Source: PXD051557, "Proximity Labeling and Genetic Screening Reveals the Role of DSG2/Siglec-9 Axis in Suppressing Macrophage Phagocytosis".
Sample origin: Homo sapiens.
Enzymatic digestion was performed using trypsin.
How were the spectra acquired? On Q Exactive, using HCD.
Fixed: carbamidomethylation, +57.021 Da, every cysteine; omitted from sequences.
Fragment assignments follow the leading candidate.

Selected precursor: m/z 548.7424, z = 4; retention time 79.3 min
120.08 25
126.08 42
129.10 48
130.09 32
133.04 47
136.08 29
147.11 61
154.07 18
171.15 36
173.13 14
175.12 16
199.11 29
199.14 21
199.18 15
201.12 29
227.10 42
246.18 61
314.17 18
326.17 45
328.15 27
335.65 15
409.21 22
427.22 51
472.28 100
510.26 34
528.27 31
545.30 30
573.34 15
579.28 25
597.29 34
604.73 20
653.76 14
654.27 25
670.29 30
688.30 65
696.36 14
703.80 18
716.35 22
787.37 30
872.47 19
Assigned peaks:
- y_1, 147.11
- y_2, 246.18
- y_4, 472.28
- y_6, 716.35
- y_11^2, 653.76
- b_2, 199.11
- b_3, 328.15
- b_4, 427.22
- b_5, 528.27
- b_6, 688.30
- b_7, 787.37
- y_1-H2O, 129.10
- y_1-NH3, 130.09
- b_4-H2O, 409.21
- b_5-H2O, 510.26
- b_6-H2O, 670.29
- int. VV-CO, 171.15
- int. VT-CO, 173.13
- int. VV, 199.14
- int. VT, 201.12
- int. PE, 227.10
- int. PEV, 326.17
- Imm-C(cam), 133.04
Matches: {"TPEVTCVVVDVSHEDPEVK and an iron(III) ion in place of three protons (+52.911 Da), position not fixed by the fragments": "90%"}
Precursor neutral mass: 2190.940 Da